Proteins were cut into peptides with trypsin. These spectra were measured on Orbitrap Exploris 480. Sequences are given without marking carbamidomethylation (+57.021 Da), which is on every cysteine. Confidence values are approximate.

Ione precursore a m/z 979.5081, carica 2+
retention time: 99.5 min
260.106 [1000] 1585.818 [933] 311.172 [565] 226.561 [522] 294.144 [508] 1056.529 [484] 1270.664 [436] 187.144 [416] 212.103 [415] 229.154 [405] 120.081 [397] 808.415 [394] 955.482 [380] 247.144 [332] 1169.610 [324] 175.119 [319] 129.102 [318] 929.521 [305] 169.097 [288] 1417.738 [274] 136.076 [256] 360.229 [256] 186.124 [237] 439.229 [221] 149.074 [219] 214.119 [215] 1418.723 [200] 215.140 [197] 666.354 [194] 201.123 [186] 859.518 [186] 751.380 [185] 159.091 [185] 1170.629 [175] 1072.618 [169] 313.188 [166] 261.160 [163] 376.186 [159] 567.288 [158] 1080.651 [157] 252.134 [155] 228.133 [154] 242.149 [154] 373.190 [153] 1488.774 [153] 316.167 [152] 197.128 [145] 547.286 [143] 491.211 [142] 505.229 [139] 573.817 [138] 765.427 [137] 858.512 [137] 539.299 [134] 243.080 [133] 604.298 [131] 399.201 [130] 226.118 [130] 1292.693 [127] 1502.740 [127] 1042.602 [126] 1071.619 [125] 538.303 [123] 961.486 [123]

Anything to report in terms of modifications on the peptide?
The answer is no.

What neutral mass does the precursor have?
1957.002 Da, calculated as (m/z − 1.00728) × 2.

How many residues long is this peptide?
18 amino acid residues.

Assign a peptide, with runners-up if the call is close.
MQLPAFTLTFGGFAGLMR (prob. 0.99)

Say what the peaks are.
120.081,immonium F
175.119,y1
242.149,int(AGL)
243.080,b2-NH3
260.106,b2
316.167,int(PAF)
373.190,b3
808.415,y8
955.482,y9
1056.529,y10
1169.610,y11
1270.664,y12
1417.738,y13
1488.774,y14
1585.818,y15

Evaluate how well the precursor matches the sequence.
The error is +3.2 ppm relative to the theoretical m/z of 979.5050.